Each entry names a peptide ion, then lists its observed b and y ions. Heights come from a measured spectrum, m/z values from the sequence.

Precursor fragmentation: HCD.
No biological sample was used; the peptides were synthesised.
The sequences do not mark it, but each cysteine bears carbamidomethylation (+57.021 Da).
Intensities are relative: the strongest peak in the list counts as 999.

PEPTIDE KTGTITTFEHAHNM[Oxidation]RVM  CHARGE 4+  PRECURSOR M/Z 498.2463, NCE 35
150.058(908) [y1], 203.118(21) [y3++], 230.150(132) [b2], 249.127(325) [y2], 251.155(47) [b5++], 287.171(73) [b3],
292.139(21) [y7+++], 301.679(123) [b6++], 333.657(39) [y5++], 337.825(76) [y8+++], 352.203(74) [b7++], 380.839(18) [y9+++],
388.219(935) [b4], 402.186(148) [y6++], 405.228(94) [y3], 429.862(193) [y10+++], 437.705(202) [y7++], 463.545(128) [y11+++],
497.227(121) [y12+++], 501.303(824) [b5], 506.234(999) [y8++], 529.252(24) [b14+++], 552.263(148) [y4], 558.788(25) [b10++],
570.755(651) [y9++], 621.294(107) [y16+++], 644.290(937) [y10++], 666.306(268) [y5], 694.814(832) [y11++], 703.398(94) [b7],
745.337(495) [y12++], 793.375(45) [b14++], 801.879(42) [y13++], 803.365(305) [y6], 874.402(245) [y7], 1011.461(53) [y8],
1140.504(28) [y9]

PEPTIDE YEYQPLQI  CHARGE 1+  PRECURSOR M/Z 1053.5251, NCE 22
260.160(75) [y2], 456.177(61) [b3], 470.297(999) [y4], 584.235(167) [b4], 598.356(71) [y5], 761.419(115) [y6],
794.372(185) [b6], 922.430(249) [b7]

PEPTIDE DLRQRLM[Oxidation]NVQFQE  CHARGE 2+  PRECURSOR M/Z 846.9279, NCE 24
148.060(22) [y1], 229.118(34) [b2], 276.119(23) [y2], 385.219(19) [b3], 423.187(23) [y3], 551.246(28) [y4],
635.838(27) [b10++], 669.379(20) [b5], 709.372(29) [b11++], 732.872(50) [y11++], 773.401(162) [b12++], 789.414(999) [y12++]

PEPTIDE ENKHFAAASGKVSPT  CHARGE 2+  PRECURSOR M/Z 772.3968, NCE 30
217.118(999) [y2], 244.093(36) [b2], 304.150(361) [y3], 372.188(42) [b3], 509.247(54) [b4], 531.314(26) [y5],
571.291(119) [b11++], 586.807(124) [y12++], 588.335(60) [y6], 620.825(155) [b12++], 650.854(82) [y13++], 656.315(196) [b5],
664.341(320) [b13++], 675.367(69) [y7], 707.875(58) [y14++], 712.868(48) [b14++], 727.352(113) [b6], 746.404(105) [y8],
798.389(92) [b7], 817.441(110) [y9], 869.426(100) [b8], 888.479(185) [y10], 956.458(122) [b9], 1013.480(38) [b10],
1035.547(159) [y11], 1141.575(83) [b11], 1172.606(166) [y12], 1240.643(119) [b12], 1327.675(213) [b13]

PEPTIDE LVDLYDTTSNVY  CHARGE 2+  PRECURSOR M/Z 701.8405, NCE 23
182.081(999) [y1], 213.160(114) [b2], 281.150(141) [y2], 328.187(113) [b3], 604.334(156) [b5], 684.320(196) [y6],
719.361(114) [b6], 820.409(106) [b7], 921.456(77) [b8], 1122.531(381) [b10], 1221.600(383) [b11]

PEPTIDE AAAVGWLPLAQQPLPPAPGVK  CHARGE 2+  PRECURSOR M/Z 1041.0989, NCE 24
143.081(7) [b2], 147.113(10) [y1], 214.119(60) [b3], 246.181(3) [y2], 303.203(4) [y3], 313.187(55) [b4],
370.208(49) [b5], 400.255(237) [y4], 471.293(5) [y5], 556.288(278) [b6], 568.345(34) [y6], 665.398(498) [y7],
669.372(519) [b7], 706.917(181) [y14++], 763.459(88) [y15++], 766.425(25) [b8], 778.482(7) [y8], 856.498(20) [y16++],
875.535(201) [y9], 879.509(38) [b9], 885.009(28) [y17++], 934.543(25) [y18++], 950.546(59) [b10], 970.062(6) [y19++],
1003.594(53) [y10], 1005.580(4) [y20++], 1078.604(31) [b11], 1131.652(84) [y11], 1202.689(76) [y12], 1206.663(70) [b12],
1303.716(5) [b13], 1315.773(21) [y13], 1412.826(999) [y14], 1416.800(72) [b14], 1513.853(4) [b15], 1525.910(131) [y15],
1681.942(24) [b17], 1711.989(19) [y16], 1769.011(37) [y17]